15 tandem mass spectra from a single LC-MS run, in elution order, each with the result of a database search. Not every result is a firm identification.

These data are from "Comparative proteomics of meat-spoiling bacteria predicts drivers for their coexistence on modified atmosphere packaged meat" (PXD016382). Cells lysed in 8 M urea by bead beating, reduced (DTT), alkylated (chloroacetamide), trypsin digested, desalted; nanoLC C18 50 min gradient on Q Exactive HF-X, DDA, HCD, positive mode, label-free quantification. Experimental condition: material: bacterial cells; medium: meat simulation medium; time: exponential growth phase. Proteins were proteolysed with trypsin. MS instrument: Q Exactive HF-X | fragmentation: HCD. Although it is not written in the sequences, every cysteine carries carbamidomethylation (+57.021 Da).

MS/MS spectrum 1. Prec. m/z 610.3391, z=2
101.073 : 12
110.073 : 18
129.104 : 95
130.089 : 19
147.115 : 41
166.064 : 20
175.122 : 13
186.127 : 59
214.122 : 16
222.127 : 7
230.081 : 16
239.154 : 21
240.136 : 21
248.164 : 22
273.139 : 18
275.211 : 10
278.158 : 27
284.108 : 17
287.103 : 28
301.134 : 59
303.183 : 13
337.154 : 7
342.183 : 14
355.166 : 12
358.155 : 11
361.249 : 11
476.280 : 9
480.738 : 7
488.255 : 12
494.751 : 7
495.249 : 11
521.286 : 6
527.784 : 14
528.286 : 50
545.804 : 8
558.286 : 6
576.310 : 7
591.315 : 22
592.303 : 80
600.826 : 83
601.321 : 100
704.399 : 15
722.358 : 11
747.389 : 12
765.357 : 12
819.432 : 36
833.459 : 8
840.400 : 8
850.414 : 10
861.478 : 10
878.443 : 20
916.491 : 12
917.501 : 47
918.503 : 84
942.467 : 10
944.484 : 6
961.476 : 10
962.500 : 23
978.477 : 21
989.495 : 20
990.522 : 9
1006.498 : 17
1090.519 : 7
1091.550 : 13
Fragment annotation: imm Q 101.073 | y1+ 175.122 | y8-H2O++ 480.738 | y4+ 488.255 | precursor-H2O++ 601.321 | y6+ 722.358 | y7+ 850.414 | b8+ 916.491 | y8+ 978.477 | y9+ 1091.550
Proposed peptide: KIQQSFPSER
Confidence: probable, 90%
Could also be: n/a
Modifications: none; Precursor mass error: +22.9 ppm; Bond coverage: 7 of 9; Taxon: Carnobacterium divergens; Precursor neutral mass: 1218.664 Da; Residues the ladder does not order: S5-F6, P7-S8

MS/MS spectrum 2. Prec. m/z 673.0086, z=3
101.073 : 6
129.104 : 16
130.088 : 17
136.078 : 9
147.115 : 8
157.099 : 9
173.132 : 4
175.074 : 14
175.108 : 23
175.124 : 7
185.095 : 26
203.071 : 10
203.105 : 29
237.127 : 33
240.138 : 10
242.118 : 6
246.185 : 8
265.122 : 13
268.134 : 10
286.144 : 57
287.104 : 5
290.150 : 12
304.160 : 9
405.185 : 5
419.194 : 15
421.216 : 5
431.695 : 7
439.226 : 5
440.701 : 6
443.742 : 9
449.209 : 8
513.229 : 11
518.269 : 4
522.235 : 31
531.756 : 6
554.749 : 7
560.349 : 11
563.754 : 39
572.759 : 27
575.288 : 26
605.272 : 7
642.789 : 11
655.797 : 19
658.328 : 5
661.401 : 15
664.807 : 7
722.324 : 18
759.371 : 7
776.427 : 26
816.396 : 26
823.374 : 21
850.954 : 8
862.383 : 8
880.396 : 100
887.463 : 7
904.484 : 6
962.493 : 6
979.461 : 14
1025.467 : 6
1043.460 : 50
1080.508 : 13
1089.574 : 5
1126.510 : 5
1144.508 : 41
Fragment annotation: imm Q 101.073 | y1-H2O+ 129.104 | y1-NH3+ 130.088 | y1+ 147.115 | y3++ 173.132 | a2+ 175.074 | b2+ 203.071 | y2+ 246.185 | y9-H2O++ 443.742 | b11-NH3++ 513.229 | y6+ 560.349 | y7+ 661.401 | y8+ 776.427 | y18++ 850.954 | y9-NH3+ 887.463 | y9+ 904.484 | b11-NH3+ 1025.467 | y12+ 1089.574
Proposed peptide: DSNGTEKPVGGAQDTGTGVVK
Confidence: probable, 90%
Could also be: n/a
Modifications: none; Precursor mass error: +13.9 ppm; Bond coverage: 10 of 20; Precursor neutral mass: 2016.004 Da; Residues the ladder does not order: D1-S2, G4-V9, G10-A12, G16-G18
Probably mixed in: TTTYGTM(ox)GVEDR (2+), giving b2+ 203.105 | y2+ 290.150 | y3+ 419.194 | y4+ 518.269 | y5+ 575.288 | y6+ 722.324 | y7+ 823.374 | y8+ 880.396 | y9+ 1043.460 | y10+ 1144.508

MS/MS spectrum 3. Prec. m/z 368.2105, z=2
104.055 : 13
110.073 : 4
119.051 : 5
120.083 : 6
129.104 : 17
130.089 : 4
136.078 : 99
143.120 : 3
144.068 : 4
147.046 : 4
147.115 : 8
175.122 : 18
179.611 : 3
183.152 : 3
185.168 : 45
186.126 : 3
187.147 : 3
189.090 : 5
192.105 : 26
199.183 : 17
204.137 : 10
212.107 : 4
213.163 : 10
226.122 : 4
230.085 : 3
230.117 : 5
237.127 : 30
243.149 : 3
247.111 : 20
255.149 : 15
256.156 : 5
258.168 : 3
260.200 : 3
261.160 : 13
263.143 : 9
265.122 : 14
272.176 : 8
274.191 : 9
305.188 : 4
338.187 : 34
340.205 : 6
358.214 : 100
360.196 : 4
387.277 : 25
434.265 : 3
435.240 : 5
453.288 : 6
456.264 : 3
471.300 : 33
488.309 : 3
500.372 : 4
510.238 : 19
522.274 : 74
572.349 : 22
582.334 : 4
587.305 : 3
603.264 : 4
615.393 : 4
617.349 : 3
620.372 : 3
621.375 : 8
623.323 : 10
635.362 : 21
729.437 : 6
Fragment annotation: y1-H2O+ 129.104 | y1-NH3+ 130.089 | imm Y 136.078 | y1+ 147.115 | y4++ 179.611 | y2-H2O+ 186.126 | y2+ 204.137 | int. PGG 212.107 | a2+ 237.127 | y3-H2O+ 243.149 | b2-H2O+ 247.111 | y3+ 261.160 | b2+ 265.122 | y4-H2O+ 340.205 | y4+ 358.214 | b3-H2O+ 360.196 | y5+ 471.300 | y6+ 572.349
Proposed peptide: YTLPGGK
Confidence: confident, 99%
Could also be: n/a
Modifications: none; Precursor mass error: +13.8 ppm; Bond coverage: 6 of 6; Taxon: Carnobacterium divergens; Precursor neutral mass: 734.406 Da; Residues the ladder does not order: none

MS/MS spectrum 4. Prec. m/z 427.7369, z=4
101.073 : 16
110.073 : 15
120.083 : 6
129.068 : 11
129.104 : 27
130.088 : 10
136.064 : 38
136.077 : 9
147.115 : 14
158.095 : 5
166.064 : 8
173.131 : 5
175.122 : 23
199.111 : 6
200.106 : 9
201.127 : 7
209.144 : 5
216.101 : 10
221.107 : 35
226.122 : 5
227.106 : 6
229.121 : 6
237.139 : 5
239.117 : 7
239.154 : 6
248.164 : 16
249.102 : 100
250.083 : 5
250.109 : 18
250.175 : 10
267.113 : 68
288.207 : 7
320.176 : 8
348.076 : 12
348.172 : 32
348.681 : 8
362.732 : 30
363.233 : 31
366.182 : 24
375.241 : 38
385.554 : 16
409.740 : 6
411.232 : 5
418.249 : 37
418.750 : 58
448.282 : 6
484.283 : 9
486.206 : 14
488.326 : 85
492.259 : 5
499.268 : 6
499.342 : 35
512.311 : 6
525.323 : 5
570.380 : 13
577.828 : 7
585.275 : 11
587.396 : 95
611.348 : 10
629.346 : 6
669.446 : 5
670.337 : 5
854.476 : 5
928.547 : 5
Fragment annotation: imm Q 101.073 | b2-NH3++ 120.083 | y1-H2O+ 129.104 | y1-NH3+ 130.088 | imm Y 136.077 | y1+ 147.115 | b2-NH3+ 239.154 | y2+ 248.164 | y4+ 448.282 | y8++ 484.283 | b4+ 499.268 | y5+ 611.348 | b6+ 670.337 | y7+ 854.476
Proposed peptide: VRQDNGALDKYSITK
Confidence: probable, 90%
Could also be: n/a
Modifications: none; Precursor mass error: +13.6 ppm; Bond coverage: 8 of 14; Taxon: Carnobacterium divergens; Precursor neutral mass: 1706.918 Da; Residues the ladder does not order: V1-D4, N5-G6, D9-K10, S12-I13

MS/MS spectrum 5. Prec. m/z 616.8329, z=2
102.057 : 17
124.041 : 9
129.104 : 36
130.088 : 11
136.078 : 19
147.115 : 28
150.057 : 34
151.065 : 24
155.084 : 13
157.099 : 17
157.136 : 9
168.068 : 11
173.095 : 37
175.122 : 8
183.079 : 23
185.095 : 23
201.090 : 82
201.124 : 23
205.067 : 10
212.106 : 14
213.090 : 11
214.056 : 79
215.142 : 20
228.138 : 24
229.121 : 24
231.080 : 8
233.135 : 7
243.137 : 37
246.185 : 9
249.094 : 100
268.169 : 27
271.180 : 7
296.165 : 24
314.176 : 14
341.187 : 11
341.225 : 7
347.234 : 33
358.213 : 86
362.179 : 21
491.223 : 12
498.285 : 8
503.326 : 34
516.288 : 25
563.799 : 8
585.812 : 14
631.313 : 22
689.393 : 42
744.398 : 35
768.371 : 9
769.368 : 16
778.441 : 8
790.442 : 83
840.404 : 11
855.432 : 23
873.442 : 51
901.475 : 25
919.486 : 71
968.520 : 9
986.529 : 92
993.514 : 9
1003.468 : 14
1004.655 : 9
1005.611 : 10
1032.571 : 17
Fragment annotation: a1+ 102.057 | y1-H2O+ 129.104 | y1-NH3+ 130.088 | y1+ 147.115 | a2+ 173.095 | b2-H2O+ 183.079 | b2+ 201.090 | y2+ 246.185 | b3-H2O+ 296.165 | b3+ 314.176 | y3+ 347.234 | y5+ 503.326 | y7+ 689.393 | y8+ 790.442 | y9-H2O+ 901.475 | y9+ 919.486 | y10+ 1032.571
Proposed peptide: EAIETADGVTVK
Confidence: confident, 99%
Could also be: n/a
Modifications: none; Precursor mass error: +17.5 ppm; Bond coverage: 8 of 11; Precursor neutral mass: 1231.651 Da; Residues the ladder does not order: E1-A2, A6-D7, G8-V9
Probably mixed in: TM(ox)IELDGTPNK (2+), giving b2+ 249.094 | y3+ 358.213 | b3+ 362.179 | b4+ 491.223 | y5+ 516.288 | y6+ 631.313 | y7+ 744.398 | y8+ 873.442 | y9+ 986.529

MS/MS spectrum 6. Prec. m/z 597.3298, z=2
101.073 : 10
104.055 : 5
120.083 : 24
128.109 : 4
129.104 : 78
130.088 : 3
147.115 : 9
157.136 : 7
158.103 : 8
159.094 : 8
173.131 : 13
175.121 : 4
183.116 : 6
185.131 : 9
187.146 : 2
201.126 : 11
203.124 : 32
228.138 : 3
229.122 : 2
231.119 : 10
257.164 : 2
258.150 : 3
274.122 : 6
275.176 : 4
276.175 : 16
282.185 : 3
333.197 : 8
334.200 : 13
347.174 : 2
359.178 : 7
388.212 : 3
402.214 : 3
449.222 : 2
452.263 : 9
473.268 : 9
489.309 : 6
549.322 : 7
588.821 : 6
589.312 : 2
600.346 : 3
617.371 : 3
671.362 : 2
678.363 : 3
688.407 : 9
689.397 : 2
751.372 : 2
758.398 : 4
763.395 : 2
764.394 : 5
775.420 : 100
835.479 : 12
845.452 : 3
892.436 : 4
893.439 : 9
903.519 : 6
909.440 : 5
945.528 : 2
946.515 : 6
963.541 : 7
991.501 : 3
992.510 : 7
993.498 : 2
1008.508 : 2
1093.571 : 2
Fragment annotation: imm Q 101.073 | imm M 104.055 | imm F 120.083 | y1-H2O+ 129.104 | y1-NH3+ 130.088 | y1+ 147.115 | a2+ 203.124 | b2+ 231.119 | y2-H2O+ 257.164 | y2-NH3+ 258.150 | y2+ 275.176 | int. QFA 347.174 | b3+ 359.178 | y8-H2O++ 473.268 | y4+ 489.309 | precursor-NH3++ 588.821 | y5-NH3+ 600.346 | y5+ 617.371 | y6+ 688.407 | y7+ 835.479 | y8-H2O+ 945.528 | y8-NH3+ 946.515 | y8+ 963.541
Proposed peptide: MVQFAQTIQK
Confidence: confident, 99%
Could also be: n/a
Modifications: none; Precursor mass error: +14.7 ppm; Bond coverage: 7 of 9; Taxon: Carnobacterium divergens; Precursor neutral mass: 1192.645 Da; Residues the ladder does not order: M1-V2, T7-I8
Probably mixed in: GSFKPEFLNR (2+), giving y1+ 175.121 | y4+ 549.322 | y5+ 678.363 | y6+ 775.420 | y7+ 903.519

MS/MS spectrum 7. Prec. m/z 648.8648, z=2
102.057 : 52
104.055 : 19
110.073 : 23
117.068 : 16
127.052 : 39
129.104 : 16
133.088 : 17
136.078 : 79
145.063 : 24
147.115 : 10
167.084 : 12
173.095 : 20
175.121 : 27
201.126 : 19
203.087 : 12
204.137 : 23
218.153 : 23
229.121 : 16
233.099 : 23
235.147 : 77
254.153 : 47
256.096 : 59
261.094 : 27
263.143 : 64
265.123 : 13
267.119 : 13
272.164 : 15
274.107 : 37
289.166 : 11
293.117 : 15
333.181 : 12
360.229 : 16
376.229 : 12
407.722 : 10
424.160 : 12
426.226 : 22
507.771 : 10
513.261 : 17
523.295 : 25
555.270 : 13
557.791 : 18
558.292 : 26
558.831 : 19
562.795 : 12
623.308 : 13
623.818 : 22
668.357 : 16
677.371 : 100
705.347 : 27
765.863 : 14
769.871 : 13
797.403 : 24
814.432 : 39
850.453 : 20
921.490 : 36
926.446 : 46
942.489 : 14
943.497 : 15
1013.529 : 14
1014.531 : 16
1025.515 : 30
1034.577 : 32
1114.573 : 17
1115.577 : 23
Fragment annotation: y1-H2O+ 129.104 | imm Y 136.078 | y1+ 147.115 | y2+ 204.137 | a2+ 235.147 | b2+ 263.143 | y4+ 360.229 | b3+ 376.229 | y5+ 523.295 | y8+ 850.453 | y9+ 921.490 | y10+ 1034.577
Proposed peptide: VYLANNVYGVGK
Confidence: probable, 90%
Could also be: n/a
Modifications: none; Precursor mass error: +21.3 ppm; Bond coverage: 7 of 11; Precursor neutral mass: 1295.715 Da; Residues the ladder does not order: V1-Y2, N5-V7, G9-V10
Probably mixed in: ATVVEELEHGGR (2+), giving b2+ 173.095 | y1+ 175.121 | b3+ 272.164 | y3+ 289.166 | y4+ 426.226 | y5+ 555.270 | y6+ 668.357 | y7+ 797.403 | y8+ 926.446 | y9+ 1025.515

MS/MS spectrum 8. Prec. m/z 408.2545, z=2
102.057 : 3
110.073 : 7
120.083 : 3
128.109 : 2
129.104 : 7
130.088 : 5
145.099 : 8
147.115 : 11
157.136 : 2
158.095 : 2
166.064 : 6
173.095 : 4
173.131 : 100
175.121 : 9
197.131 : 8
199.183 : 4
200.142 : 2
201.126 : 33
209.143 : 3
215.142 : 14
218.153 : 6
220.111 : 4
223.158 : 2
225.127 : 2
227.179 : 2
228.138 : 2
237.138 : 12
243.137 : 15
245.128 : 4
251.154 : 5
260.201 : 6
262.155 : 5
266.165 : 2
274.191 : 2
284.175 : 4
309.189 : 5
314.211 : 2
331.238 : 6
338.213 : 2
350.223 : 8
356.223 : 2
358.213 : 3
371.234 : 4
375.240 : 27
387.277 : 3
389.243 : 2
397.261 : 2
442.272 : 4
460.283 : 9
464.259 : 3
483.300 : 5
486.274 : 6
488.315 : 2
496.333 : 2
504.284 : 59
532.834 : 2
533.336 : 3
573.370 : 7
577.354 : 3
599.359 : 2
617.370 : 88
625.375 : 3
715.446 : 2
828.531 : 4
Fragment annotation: a1+ 102.057 | y1-H2O+ 129.104 | y1-NH3+ 130.088 | y1+ 147.115 | y2-H2O+ 200.142 | y2-NH3+ 201.126 | a2+ 215.142 | y2+ 218.153 | b2-H2O+ 225.127 | b2+ 243.137 | y3-NH3+ 314.211 | y3+ 331.238 | b3-H2O+ 338.213 | b3+ 356.223 | y4-H2O+ 442.272 | y4+ 460.283 | y5+ 573.370
Proposed peptide: ELLELAK
Confidence: probable, 90%
Could also be: n/a
Modifications: none; Precursor mass error: +17.7 ppm; Bond coverage: 5 of 6; Precursor neutral mass: 814.494 Da; Residues the ladder does not order: E1-L2

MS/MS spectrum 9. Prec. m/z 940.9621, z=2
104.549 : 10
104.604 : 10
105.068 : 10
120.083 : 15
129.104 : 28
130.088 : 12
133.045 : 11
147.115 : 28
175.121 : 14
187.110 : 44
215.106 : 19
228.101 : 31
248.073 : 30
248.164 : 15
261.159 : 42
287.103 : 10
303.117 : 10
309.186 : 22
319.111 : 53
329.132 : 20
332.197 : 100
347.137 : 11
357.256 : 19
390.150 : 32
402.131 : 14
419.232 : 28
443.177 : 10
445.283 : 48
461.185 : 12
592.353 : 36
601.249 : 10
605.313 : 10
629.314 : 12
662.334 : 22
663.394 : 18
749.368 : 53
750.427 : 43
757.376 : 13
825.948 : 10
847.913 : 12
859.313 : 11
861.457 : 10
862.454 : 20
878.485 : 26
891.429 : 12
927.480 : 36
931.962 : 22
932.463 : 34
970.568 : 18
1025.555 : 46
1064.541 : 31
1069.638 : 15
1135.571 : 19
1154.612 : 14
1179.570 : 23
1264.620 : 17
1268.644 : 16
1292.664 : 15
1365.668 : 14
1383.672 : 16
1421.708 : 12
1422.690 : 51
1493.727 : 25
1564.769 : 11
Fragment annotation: imm F 120.083 | imm C(cam) 133.045 | y1+ 175.121 | b2+ 187.110 | b3-H2O+ 329.132 | y5+ 629.314 | y6+ 757.376 | y14++ 847.913 | y15++ 891.429 | y8+ 927.480 | precursor-H2O++ 931.962 | precursor-H2O++ M+1 932.463 | y9+ 1064.541 | y10+ 1179.570 | y11+ 1292.664 | y12+ 1421.708
Proposed peptide: VSCLELDHGIQSFGYR
Confidence: confident, 99%
Could also be: n/a
Modifications: only the fixed ones; Precursor mass error: +11.1 ppm; Bond coverage: 10 of 15; Taxon: Carnobacterium divergens; Precursor neutral mass: 1879.910 Da; Residues the ladder does not order: C3-L4, G9-I10, S12-Y15
Probably mixed in: SCAAAGTECLISGWGNTK (2+), giving y1+ 147.115 | b2+ 248.073 | y2+ 248.164 | b3+ 319.111 | b4+ 390.150 | y4+ 419.232 | b5+ 461.185 | y5+ 605.313 | y6+ 662.334 | y7+ 749.368 | y8+ 862.454 | y10+ 1135.571 | y11+ 1264.620 | y12+ 1365.668 | y13+ 1422.690 | y14+ 1493.727 | y15+ 1564.769

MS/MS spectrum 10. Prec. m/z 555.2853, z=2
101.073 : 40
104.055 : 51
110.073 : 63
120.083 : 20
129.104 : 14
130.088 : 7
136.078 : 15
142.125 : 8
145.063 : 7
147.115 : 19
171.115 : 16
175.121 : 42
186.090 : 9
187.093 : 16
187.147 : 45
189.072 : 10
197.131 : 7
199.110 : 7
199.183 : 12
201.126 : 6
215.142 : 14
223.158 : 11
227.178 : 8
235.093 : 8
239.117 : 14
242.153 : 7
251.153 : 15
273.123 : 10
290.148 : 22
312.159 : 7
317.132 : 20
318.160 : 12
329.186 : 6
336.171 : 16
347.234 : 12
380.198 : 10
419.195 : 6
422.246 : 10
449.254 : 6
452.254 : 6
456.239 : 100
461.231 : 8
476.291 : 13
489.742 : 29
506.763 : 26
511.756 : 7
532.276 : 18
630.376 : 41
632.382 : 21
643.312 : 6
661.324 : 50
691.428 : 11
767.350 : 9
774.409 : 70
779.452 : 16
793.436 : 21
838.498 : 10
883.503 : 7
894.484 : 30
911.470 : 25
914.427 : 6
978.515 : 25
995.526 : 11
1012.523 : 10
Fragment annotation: imm Q 101.073 | imm M 104.055 | y1-H2O+ 129.104 | y1-NH3+ 130.088 | imm Y 136.078 | y1+ 147.115 | b2+ 189.072 | b3+ 317.132 | y3+ 347.234 | y5+ 630.376 | y6+ 793.436 | y8+ 978.515
Proposed peptide: MGQYPWSLK
Confidence: probable, 90%
Could also be: n/a
Modifications: none; Precursor mass error: +16.7 ppm; Bond coverage: 6 of 8; Precursor neutral mass: 1108.556 Da; Residues the ladder does not order: P5-W6, S7-L8
Probably mixed in: LTDFGVTLSR (2+), giving y1+ 175.121 | b2+ 215.142 | y4+ 476.291 | y6+ 632.382 | y7+ 779.452 | y8+ 894.484 | y9+ 995.526

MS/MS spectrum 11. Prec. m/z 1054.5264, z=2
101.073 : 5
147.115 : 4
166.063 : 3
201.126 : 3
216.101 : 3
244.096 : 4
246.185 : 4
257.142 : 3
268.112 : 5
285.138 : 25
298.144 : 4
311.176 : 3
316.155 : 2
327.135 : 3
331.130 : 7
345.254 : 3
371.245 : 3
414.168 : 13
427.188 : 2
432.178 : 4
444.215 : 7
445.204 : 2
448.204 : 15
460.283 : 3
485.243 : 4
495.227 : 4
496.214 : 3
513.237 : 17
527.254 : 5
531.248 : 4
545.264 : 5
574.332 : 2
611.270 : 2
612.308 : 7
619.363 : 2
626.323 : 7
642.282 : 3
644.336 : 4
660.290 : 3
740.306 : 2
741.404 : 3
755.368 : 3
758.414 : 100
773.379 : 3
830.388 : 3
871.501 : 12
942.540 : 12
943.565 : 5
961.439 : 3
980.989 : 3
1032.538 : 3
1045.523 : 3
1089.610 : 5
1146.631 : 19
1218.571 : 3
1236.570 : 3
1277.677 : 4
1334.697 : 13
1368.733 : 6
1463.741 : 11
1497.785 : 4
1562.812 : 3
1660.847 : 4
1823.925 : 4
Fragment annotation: a2+ 257.142 | b2+ 285.138 | y3+ 371.245 | b3+ 448.204 | b4+ 611.270 | y5+ 619.363 | b5+ 740.306 | y16++ 980.989 | precursor-H2O++ 1045.523 | y12+ 1368.733 | y13+ 1497.785 | y14+ 1660.847
Proposed peptide: FHYYEGYSLETVTFPVR
Confidence: probable, 90%
Could also be: n/a
Modifications: none; Precursor mass error: +15.7 ppm; Bond coverage: 7 of 16; Precursor neutral mass: 2107.038 Da; Residues the ladder does not order: G6-V12, T13-F14, P15-R17

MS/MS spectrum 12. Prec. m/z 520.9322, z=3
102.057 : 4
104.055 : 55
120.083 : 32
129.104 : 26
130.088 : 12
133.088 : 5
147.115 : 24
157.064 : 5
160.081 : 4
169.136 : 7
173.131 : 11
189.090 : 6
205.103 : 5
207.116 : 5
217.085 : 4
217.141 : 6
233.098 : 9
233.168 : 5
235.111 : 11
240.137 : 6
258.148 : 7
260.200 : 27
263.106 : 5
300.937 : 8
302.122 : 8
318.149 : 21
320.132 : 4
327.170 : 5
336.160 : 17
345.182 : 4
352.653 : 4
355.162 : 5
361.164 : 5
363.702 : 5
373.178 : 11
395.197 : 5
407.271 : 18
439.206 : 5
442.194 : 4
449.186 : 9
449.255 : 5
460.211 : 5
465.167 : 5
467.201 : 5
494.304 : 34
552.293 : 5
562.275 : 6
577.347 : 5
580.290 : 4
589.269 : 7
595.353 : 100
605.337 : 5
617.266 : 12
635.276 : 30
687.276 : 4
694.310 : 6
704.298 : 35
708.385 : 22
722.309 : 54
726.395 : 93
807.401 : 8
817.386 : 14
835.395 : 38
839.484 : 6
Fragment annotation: imm E 102.057 | imm M 104.055 | imm F 120.083 | y1-H2O+ 129.104 | y1-NH3+ 130.088 | y1+ 147.115 | int. TS 189.090 | int. MT-CO 205.103 | int. SF-CO 207.116 | int. MT 233.098 | int. SF 235.111 | b2-H2O+ 240.137 | b2+ 258.148 | y2+ 260.200 | int. DF 263.106 | int. MTS-H2O 302.122 | int. TSF-H2O 318.149 | int. MTS 320.132 | int. TSF 336.160 | a3+ 345.182 | b6-H2O++ 352.653 | y6++ 363.702 | b3+ 373.178 | y3+ 407.271 | int. DFDS 465.167 | int. MTSF 467.201 | y4+ 494.304 | y5-H2O+ 577.347 | y5+ 595.353 | b5-H2O+ 617.266 | b5+ 635.276 | a6+ 694.310 | b6-H2O+ 704.298 | y6-H2O+ 708.385 | b6+ 722.309 | y6+ 726.395 | a7+ 807.401 | b7-H2O+ 817.386 | b7+ 835.395 | y7+ 839.484
Proposed peptide: KEDFDSLMTSFLK
Confidence: confident, 99%
Could also be: n/a
Modifications: none; Precursor mass error: +13.2 ppm; Bond coverage: 10 of 12; Taxon: Carnobacterium divergens; Precursor neutral mass: 1559.775 Da; Residues the ladder does not order: K1-E2, F4-D5

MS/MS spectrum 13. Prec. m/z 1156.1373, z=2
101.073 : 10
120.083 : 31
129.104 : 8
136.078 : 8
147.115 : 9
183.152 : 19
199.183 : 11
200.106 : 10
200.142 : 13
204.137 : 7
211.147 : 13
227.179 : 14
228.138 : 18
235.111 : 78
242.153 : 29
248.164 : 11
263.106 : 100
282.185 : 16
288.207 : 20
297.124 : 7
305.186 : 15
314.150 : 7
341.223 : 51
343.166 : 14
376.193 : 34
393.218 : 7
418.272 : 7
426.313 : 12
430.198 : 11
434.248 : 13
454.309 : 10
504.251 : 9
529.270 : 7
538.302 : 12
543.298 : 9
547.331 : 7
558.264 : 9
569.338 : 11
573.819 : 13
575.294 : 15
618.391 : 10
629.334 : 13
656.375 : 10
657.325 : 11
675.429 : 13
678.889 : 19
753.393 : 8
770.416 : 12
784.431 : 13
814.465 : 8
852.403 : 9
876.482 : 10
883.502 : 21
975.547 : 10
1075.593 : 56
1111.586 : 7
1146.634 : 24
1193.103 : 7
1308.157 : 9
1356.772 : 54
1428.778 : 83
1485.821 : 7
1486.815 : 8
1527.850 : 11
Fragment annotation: imm Q 101.073 | y1-H2O+ 129.104 | y1+ 147.115 | a2+ 199.183 | y2+ 204.137 | b2+ 227.179 | y3+ 305.186 | b3+ 341.223 | int. NID 343.166 | y4+ 418.272 | a4+ 426.313 | int. NIDS 430.198 | b4+ 454.309 | b5+ 569.338 | y6+ 618.391 | b6+ 656.375 | b7+ 784.431 | y8+ 876.482 | b8+ 883.502 | y9+ 975.547 | y13+ 1428.778 | y14+ 1527.850
Proposed peptide: LINIDSQVPNEIVEESLLTGK
Confidence: confident, 99%
Could also be: n/a
Modifications: none; Precursor mass error: +12.2 ppm; Bond coverage: 14 of 20; Taxon: Carnobacterium divergens; Precursor neutral mass: 2310.260 Da; Residues the ladder does not order: P9-I12, S16-L17

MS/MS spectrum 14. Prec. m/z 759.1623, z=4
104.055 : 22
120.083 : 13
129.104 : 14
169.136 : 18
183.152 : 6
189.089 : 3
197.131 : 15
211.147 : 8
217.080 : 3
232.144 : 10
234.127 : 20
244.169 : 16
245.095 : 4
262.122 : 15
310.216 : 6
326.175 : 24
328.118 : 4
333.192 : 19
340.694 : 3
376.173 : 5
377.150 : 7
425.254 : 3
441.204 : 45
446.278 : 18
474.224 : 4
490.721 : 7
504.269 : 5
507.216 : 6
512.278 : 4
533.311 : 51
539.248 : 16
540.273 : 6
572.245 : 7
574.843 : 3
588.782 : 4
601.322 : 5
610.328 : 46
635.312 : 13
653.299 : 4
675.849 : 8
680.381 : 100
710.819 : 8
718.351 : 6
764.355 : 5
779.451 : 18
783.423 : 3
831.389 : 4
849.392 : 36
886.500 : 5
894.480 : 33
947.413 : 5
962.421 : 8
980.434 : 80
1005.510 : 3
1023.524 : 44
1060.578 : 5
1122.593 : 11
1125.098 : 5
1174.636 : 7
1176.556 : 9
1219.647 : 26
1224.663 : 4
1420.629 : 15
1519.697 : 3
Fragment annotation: imm M 104.055 | imm F 120.083 | y1-H2O+ 129.104 | a2+ 234.127 | y2+ 244.169 | b2-NH3+ 245.095 | b2+ 262.122 | b3+ 377.150 | y22+++ 783.423 | y25+++ 886.500 | y20++ 1060.578 | y21++ 1125.098 | y22++ 1174.636
Proposed peptide: NFDPLVVEGLVEAMKQDGPTLHTNAIPK
Confidence: possible, 60%
Could also be: n/a
Precursor neutral mass: 3032.620 Da

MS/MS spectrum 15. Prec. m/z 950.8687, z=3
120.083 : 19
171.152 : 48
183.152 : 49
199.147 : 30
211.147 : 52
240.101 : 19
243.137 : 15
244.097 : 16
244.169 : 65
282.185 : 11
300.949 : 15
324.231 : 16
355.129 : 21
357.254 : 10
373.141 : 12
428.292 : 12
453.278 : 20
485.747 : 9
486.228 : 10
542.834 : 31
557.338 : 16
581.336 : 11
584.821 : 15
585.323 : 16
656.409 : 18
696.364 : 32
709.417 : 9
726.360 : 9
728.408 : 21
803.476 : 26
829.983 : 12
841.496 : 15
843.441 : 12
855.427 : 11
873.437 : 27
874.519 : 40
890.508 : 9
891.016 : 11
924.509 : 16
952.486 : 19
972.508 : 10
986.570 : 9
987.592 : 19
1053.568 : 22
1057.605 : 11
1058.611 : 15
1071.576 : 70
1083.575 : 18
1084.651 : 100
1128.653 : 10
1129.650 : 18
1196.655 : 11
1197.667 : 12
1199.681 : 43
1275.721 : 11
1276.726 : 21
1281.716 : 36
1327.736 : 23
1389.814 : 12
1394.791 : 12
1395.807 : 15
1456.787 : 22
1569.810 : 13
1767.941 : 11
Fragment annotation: imm F 120.083 | a2+ 171.152 | int. PI-CO 183.152 | b2+ 199.147 | int. PI 211.147 | int. IE 243.137 | int. QD 244.097 | y2+ 244.169 | int. PIA 282.185 | int. PLI 324.231 | int. EQD-H2O 355.129 | y3+ 357.254 | int. EQD 373.141 | y4+ 428.292 | int. PLIE 453.278 | int. IEQD 486.228 | y10++ 542.834 | y5+ 557.338 | int. PLIEQ 581.336 | b10++ 584.821 | b10++ M+1 585.323 | y6+ 656.409 | int. PLIEQD 696.364 | b6+ 709.417 | y7+ 803.476 | y8+ 874.519 | y16++ 890.508 | y16++ M+1 891.016 | b8+ 924.509 | y9+ 987.592 | b9-H2O+ 1053.568 | b9+ 1071.576 | y10+ 1084.651 | y11+ 1199.681 | b11+ 1281.716 | y12+ 1327.736 | b12+ 1394.791 | y13+ 1456.787
Proposed peptide: VVPIHYNTFPLIEQDPIAFVEALPK
Confidence: confident, 99%
Could also be: n/a
Modifications: none; Precursor mass error: +16.7 ppm; Bond coverage: 18 of 24; Precursor neutral mass: 2849.584 Da; Residues the ladder does not order: P3-Y6, N7-T8, P24-K25